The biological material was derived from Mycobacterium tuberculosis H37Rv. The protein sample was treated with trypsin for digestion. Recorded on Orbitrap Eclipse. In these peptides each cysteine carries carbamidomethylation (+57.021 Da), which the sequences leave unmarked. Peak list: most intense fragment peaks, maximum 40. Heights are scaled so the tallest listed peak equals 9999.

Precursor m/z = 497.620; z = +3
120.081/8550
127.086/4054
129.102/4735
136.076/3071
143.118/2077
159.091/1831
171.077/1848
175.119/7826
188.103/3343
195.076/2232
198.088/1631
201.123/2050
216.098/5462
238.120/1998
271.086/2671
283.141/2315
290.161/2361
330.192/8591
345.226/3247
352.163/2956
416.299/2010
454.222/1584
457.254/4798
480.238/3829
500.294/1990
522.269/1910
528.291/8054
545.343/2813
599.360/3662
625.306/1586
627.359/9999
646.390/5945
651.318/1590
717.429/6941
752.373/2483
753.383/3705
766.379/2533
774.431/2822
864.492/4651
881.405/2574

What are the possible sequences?
1) RTQAAVFATELKR (99%)

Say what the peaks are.
175.12 y1, 416.30 y3, 545.34 y4, 646.39 y5, 717.43 y6, 864.49 y7, 457.25 b4, 528.29 b5, 627.36 b6, 774.43 b7, 500.29 a5, 599.36 a6, 120.08 imm. F

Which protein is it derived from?
DNA-binding transcriptional activator DevR/DosR (devR, P9WMF9), residues 197 to 209.

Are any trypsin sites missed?
The chain stayed uncut after R1 and K12, which makes 2.

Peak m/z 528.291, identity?
m/z 528.291 corresponds to b5, i.e. the first 5 residues (RTQAA), charge 1+.